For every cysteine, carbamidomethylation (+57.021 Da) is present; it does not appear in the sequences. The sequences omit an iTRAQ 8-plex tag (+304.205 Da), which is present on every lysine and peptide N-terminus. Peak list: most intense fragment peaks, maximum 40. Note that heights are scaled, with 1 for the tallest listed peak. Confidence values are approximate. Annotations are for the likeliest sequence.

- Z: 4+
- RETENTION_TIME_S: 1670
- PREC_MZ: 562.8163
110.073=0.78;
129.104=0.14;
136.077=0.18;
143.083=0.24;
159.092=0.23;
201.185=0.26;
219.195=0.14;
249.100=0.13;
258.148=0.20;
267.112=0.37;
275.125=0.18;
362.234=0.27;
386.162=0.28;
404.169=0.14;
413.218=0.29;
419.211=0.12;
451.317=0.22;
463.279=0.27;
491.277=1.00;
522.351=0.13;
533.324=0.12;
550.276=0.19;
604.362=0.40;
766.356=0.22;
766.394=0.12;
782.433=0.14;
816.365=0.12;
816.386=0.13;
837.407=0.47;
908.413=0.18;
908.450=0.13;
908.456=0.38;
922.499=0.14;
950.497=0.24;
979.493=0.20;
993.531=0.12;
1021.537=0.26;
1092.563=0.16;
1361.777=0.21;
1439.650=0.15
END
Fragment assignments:
mz,ion
451.317,y1
522.351,y2
1361.777,y9
362.234,b1
491.277,b2
604.362,b3
463.279,a2
159.092,immonium W
Peptide call: GEIPWSQELRPEAK
Confidence: fairly confident, 90%
Next best: none found
Monoisotopic mass: 2247.2473 Da; Backbone bonds with an ion: 6 of 13; Species: Felis catus; Measured neutral mass: 2247.236 Da; Order not fixed by the main ion series: P4-W5, S6-E12

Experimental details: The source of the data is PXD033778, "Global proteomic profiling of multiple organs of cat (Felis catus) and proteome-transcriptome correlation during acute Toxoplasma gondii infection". The sample under study is from Felis catus. The sample: time: 7 days post-infection. Digested with trypsin. Instrument of acquisition: TripleTOF 5600.